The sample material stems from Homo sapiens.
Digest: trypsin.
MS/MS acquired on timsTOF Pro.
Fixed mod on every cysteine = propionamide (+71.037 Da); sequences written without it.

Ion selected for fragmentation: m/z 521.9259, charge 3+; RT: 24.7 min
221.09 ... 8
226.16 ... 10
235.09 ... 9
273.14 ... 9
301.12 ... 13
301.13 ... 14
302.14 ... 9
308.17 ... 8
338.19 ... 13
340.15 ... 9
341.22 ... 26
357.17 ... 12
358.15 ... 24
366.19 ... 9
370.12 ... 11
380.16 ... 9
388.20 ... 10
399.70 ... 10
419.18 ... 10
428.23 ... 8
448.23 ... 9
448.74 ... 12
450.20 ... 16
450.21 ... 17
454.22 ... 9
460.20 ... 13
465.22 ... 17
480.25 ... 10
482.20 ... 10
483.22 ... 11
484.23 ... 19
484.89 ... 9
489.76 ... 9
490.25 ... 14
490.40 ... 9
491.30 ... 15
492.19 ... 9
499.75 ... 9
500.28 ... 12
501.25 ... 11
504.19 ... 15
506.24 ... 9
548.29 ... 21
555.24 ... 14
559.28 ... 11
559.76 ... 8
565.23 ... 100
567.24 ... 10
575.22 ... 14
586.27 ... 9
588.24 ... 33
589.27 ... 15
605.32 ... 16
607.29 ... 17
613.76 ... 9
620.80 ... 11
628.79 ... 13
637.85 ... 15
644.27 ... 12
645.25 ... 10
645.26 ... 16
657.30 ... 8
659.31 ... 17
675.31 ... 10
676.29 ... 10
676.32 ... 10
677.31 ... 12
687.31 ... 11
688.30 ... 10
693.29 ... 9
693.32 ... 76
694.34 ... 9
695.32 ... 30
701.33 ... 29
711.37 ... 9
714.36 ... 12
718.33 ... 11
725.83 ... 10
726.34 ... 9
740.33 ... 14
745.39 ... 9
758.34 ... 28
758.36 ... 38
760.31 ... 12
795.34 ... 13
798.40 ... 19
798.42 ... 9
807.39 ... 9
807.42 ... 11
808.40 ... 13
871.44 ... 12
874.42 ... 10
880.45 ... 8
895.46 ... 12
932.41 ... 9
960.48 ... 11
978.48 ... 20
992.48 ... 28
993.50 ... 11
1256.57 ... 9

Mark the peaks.
b3 (308.17), internal GHY (358.15), y3 (450.20), y12^3 (484.23), y4 (565.23), y10^2 (628.79), a6 (659.31), y5-H2O (675.31), y5-NH3 (676.29), b6 (687.31), y5 (693.32), y12^2 (725.83), b7-H2O (740.33), b7 (758.34), b8 (871.44), y8 (992.48), y10 (1256.57)

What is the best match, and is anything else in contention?
LGHYTDAIKDCEK - very strong, 99%